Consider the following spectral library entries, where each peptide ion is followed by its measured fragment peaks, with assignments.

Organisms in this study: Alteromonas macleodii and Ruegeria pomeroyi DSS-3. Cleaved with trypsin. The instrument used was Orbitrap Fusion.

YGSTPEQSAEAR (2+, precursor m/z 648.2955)
<pre>
- 152.057, 2
- 161.092, 3 [int. ST-CO]
- 171.076, 11 [int. ST-H2O]
- 175.119, 7 [y1]
- 187.071, 2
- 189.087, 2 [int. ST]
- 192.102, 2
- 193.097, 7 [a2]
- 199.071, 1
- 199.107, 6 [int. TP]
- 221.092, 28 [b2]
- 227.102, 7 [int. PE]
- 228.097, 4
- 244.092, 2
- 244.128, 1
- 246.156, 17 [y2]
- 259.107, 2
- 274.102, 2
- 290.113, 16 [b3-H2O]
- 308.124, 10 [b3]
- 310.138, 1
- 345.155, 2
- 346.138, 2
- 347.135, 2
- 355.161, 6 [int. PEQ]
- 363.166, 5
- 364.153, 2
- 373.150, 10
- 375.198, 4 [y3]
- 381.177, 2
- 391.160, 10 [b4-H2O]
- 435.211, 3 [y8-H2O^2]
- 435.704, 4 [y8-NH3^2]
- 444.215, 30 [y8^2]
- 446.237, 5 [y4]
- 485.731, 5 [y9-H2O^2]
- 494.738, 5 [y9^2]
- 520.242, 5
- 533.268, 15 [y5]
- 562.294, 3
- 630.284, 2
- 644.293, 4 [y6-NH3]
- 661.325, 21 [y6]
- 663.340, 9
- 772.358, 2 [y7-H2O]
- 776.424, 5
- 790.367, 14 [y7]
- 869.413, 3 [y8-H2O]
- 870.398, 3 [y8-NH3]
- 887.420, 100 [y8]
- 906.464, 2
- 962.498, 3
- 963.494, 5
- 988.468, 6 [y9]
- 1039.479, 2
- 1049.516, 2
- 1050.524, 3
- 1075.504, 6 [y10]
- 1132.523, 10 [y11]
</pre>
Reliability: 0.99

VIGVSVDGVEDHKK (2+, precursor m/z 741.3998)
<pre>
- 157.097, 7 [int. GV]
- 159.113, 7 [int. VS-CO]
- 171.113, 4 [int. IG]
- 185.165, 100 [a2]
- 187.107, 6 [int. VS]
- 213.159, 56 [b2]
- 226.118, 6 [int. GVS-H2O]
- 235.144, 3
- 244.129, 12 [int. GVS]
- 253.093, 4 [int. DH]
- 266.161, 18 [int. HK]
- 268.165, 3
- 270.181, 88 [b3]
- 275.207, 9 [y2]
- 302.134, 5 [int. SVD]
- 324.226, 3
- 325.187, 10
- 339.202, 10
- 341.254, 27 [a4]
- 343.198, 4 [int. GVSV]
- 357.212, 5 [int. IGVS]
- 369.249, 8 [b4]
- 381.187, 5 [int. DHK]
- 394.255, 3 [y3-H2O]
- 412.266, 41 [y3]
- 428.286, 3 [a5]
- 438.270, 11 [b5-H2O]
- 440.214, 3
- 456.281, 5 [b5]
- 458.224, 4
- 510.228, 6 [int. EDHK]
- 527.292, 12 [y4]
- 538.224, 4
- 548.275, 4 [y10-H2O^2]
- 557.280, 10 [y10^2]
- 606.812, 4 [y11^2]
- 626.322, 6 [y12-H2O^2]
- 635.324, 18 [y12^2]
- 638.325, 4 [y5-H2O]
- 653.252, 3
- 656.336, 12 [y5]
- 666.320, 10
- 682.861, 3 [y13-H2O^2]
- 691.865, 8 [y13^2]
- 732.396, 5 [prec-H2O^2]
- 755.400, 4 [y6]
- 781.345, 7
- 794.419, 5 [y7-H2O]
- 812.426, 44 [y7]
- 839.353, 6
- 880.418, 4
- 909.444, 7 [y8-H2O]
- 910.435, 4
- 927.452, 44 [y8]
- 967.446, 15
- 995.443, 5
- 1008.508, 3 [y9-H2O]
- 1026.520, 21 [y9]
- 1095.541, 11 [y10-H2O]
- 1113.552, 82 [y10]
- 1123.537, 11
- 1212.618, 6 [y11]
- 1251.632, 10 [y12-H2O]
- 1269.642, 62 [y12]
</pre>
Reliability: 0.99

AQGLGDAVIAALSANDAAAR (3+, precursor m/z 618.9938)
<pre>
- 157.133, 7 [int. IA-CO]
- 158.092, 4 [y1-NH3]
- 159.076, 5 [int. SA]
- 166.049, 6
- 171.112, 4 [int. GL]
- 175.119, 18 [y1]
- 183.076, 14 [b2-NH3]
- 183.113, 3 [int. LS-H2O]
- 185.129, 8 [int. IA]
- 200.103, 23 [b2]
- 201.123, 6 [int. LS]
- 230.077, 4 [int. ND]
- 246.156, 7 [y2]
- 254.149, 5
- 256.164, 6 [int. IAA]
- 257.124, 16 [b3]
- 286.139, 4 [int. LGD]
- 301.113, 6 [int. AND]
- 317.192, 9 [y3]
- 325.185, 5
- 342.212, 4 [a4]
- 343.161, 8 [int. GLGD]
- 357.179, 3 [int. LGDA]
- 370.209, 5 [b4]
- 372.151, 4 [int. ANDA]
- 388.229, 40 [y4]
- 413.226, 14
- 414.191, 4
- 448.745, 14
- 454.190, 4
- 503.256, 13 [y5]
- 513.266, 7
- 524.240, 5
- 525.230, 7 [b6-NH3]
- 542.255, 6 [b6]
- 600.270, 5 [y6-NH3]
- 613.292, 9 [b7]
- 617.299, 38 [y6]
- 624.293, 5
- 626.347, 3
- 667.338, 3
- 684.357, 4
- 688.336, 46 [y7]
- 694.353, 9 [b8-H2O]
- 695.342, 9
- 697.398, 4
- 712.361, 32 [b8]
- 757.358, 5 [y8-H2O]
- 758.347, 8 [y8-NH3]
- 768.431, 4
- 775.368, 100 [y8]
- 808.419, 5 [b9-NH3]
- 825.449, 12 [b9]
- 854.434, 3
- 870.448, 4 [y9-H2O]
- 888.452, 34 [y9]
- 896.486, 10 [b10]
- 942.470, 4 [y10-NH3]
- 959.487, 26 [y10]
- 967.520, 9 [b11]
- 1012.516, 3 [y11-H2O]
- 1013.505, 5 [y11-NH3]
- 1030.527, 25 [y11]
- 1143.611, 9 [y12]
</pre>
Reliability: 0.99

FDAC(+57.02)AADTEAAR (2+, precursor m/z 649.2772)
<pre>
- 158.092, 4 [y1-NH3]
- 159.076, 3 [int. DA-CO]
- 161.092, 6
- 169.097, 3
- 175.119, 20 [y1]
- 187.071, 6 [int. DA]
- 191.118, 6
- 203.102, 3 [int. TE-CO]
- 204.080, 17 [int. AC(+57.02)-CO]
- 212.103, 14
- 213.087, 4 [int. TE-H2O]
- 215.048, 8
- 217.098, 18
- 226.119, 7
- 229.129, 3 [y2-NH3]
- 230.150, 3
- 231.098, 7 [int. TE]
- 232.075, 24 [int. AC(+57.02)]
- 235.108, 34 [a2]
- 246.156, 5 [y2]
- 248.160, 12
- 256.092, 6
- 261.090, 3
- 263.103, 91 [b2]
- 288.116, 10
- 298.140, 4
- 300.166, 4 [y3-NH3]
- 303.112, 13 [int. AC(+57.02)A]
- 316.129, 4 [b3-H2O]
- 317.193, 19 [y3]
- 327.130, 8
- 333.155, 10
- 334.139, 28 [b3]
- 347.101, 7 [int. DAC(+57.02)]
- 351.167, 10
- 352.201, 3
- 360.154, 4
- 373.208, 3
- 380.194, 7
- 385.151, 3
- 403.161, 8
- 417.160, 3 [int. ADTE]
- 418.139, 7 [int. DAC(+57.02)A]
- 418.266, 8
- 446.237, 8 [y4]
- 470.188, 4
- 482.710, 5 [y9^2]
- 494.170, 5 [b4]
- 509.234, 7
- 547.283, 60 [y5]
- 644.293, 3 [y6-H2O]
- 662.310, 43 [y6]
- 715.334, 4 [y7-H2O]
- 733.347, 85 [y7]
- 740.357, 3
- 786.377, 4 [y8-H2O]
- 804.384, 100 [y8]
- 841.405, 7
- 947.386, 4 [y9-NH3]
- 964.414, 46 [y9]
- 1035.451, 38 [y10]
- 1053.483, 8
- 1150.479, 16 [y11]
- 1278.595, 6
</pre>
Reliability: 0.99

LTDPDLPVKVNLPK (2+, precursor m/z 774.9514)
<pre>
- 152.107, 3
- 169.133, 8
- 183.149, 3
- 185.092, 10 [int. DP-CO]
- 187.144, 15 [a2]
- 197.128, 20 [b2-H2O]
- 201.123, 3
- 213.087, 55 [int. DP]
- 215.139, 10 [b2]
- 217.082, 3 [int. TD]
- 226.154, 15 [y2-H2O]
- 244.165, 79 [y2]
- 298.176, 5
- 312.155, 22 [b3-H2O]
- 325.222, 13 [int. PVK]
- 326.170, 32 [int. PDL]
- 327.169, 4
- 328.113, 38 [int. DPD]
- 330.165, 12 [b3]
- 357.249, 6 [y3]
- 398.227, 4
- 413.204, 5
- 424.292, 4 [int. PVKV]
- 429.161, 3 [int. TDPD]
- 439.251, 4
- 441.198, 7 [int. DPDL]
- 447.791, 15 [y8^2]
- 455.298, 9 [int. KVNL]
- 471.292, 12 [y4]
- 504.334, 25 [y9^2]
- 522.291, 4 [int. PDLPV]
- 524.234, 5 [b5-H2O]
- 538.333, 7 [int. PVKVN]
- 542.244, 15 [b5]
- 552.349, 3
- 561.847, 4 [y10^2]
- 570.360, 11 [y5]
- 601.369, 4 [y11-H2O^2]
- 610.373, 72 [y11^2]
- 620.298, 3
- 623.421, 6
- 627.332, 4 [a6]
- 634.391, 4
- 637.317, 8 [b6-H2O]
- 651.417, 50 [int. PVKVNL]
- 655.329, 13 [b6]
- 667.886, 13 [y12^2]
- 698.455, 13 [y6]
- 718.410, 7 [y13^2]
- 731.447, 5
- 749.456, 5
- 764.501, 9
- 797.524, 5 [y7]
- 863.498, 5
- 877.551, 7 [y8-NH3]
- 894.575, 100 [y8]
- 976.583, 21
- 1007.659, 14 [y9]
- 1091.608, 5
- 1122.685, 9 [y10]
- 1192.661, 6 [b11]
- 1219.739, 25 [y11]
- 1305.741, 7 [b12]
- 1334.767, 8 [y12]
</pre>
Reliability: 0.99

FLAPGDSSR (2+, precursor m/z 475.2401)
<pre>
- 155.081, 10 [int. PG]
- 157.133, 4 [int. LA-CO]
- 158.102, 10
- 159.092, 5
- 162.091, 6
- 169.097, 4 [int. AP]
- 169.133, 6
- 171.112, 4
- 175.119, 24 [y1]
- 185.128, 4 [int. LA]
- 201.124, 4
- 203.121, 30
- 204.134, 4
- 207.113, 74
- 223.107, 8
- 226.118, 4 [int. APG]
- 226.154, 3
- 230.077, 6
- 231.116, 5
- 233.165, 98 [a2]
- 235.107, 11
- 245.076, 3
- 246.154, 4
- 254.148, 4
- 261.159, 69 [b2]
- 270.106, 5 [int. PGD]
- 274.120, 3
- 309.645, 63 [y6^2]
- 325.187, 4
- 328.689, 7
- 329.192, 8
- 332.194, 12 [b3]
- 336.212, 5
- 345.165, 6 [y7^2]
- 349.183, 37 [y3]
- 364.164, 15
- 382.208, 3
- 443.225, 5
- 453.244, 3
- 460.253, 8
- 464.210, 6 [y4]
- 477.248, 6
- 521.231, 30 [y5]
- 547.320, 4
- 559.322, 5
- 592.275, 6
- 601.259, 7 [y6-NH3]
- 618.283, 100 [y6]
- 656.374, 6
- 671.327, 5
- 671.413, 5
- 672.297, 5 [y7-NH3]
- 676.324, 6
- 689.320, 62 [y7]
- 699.406, 4
- 703.305, 4
- 704.362, 4
- 713.393, 25
- 721.317, 17
- 761.396, 4
- 777.413, 4
- 802.403, 7 [y8]
- 815.478, 5
- 820.389, 7
</pre>
Reliability: 0.99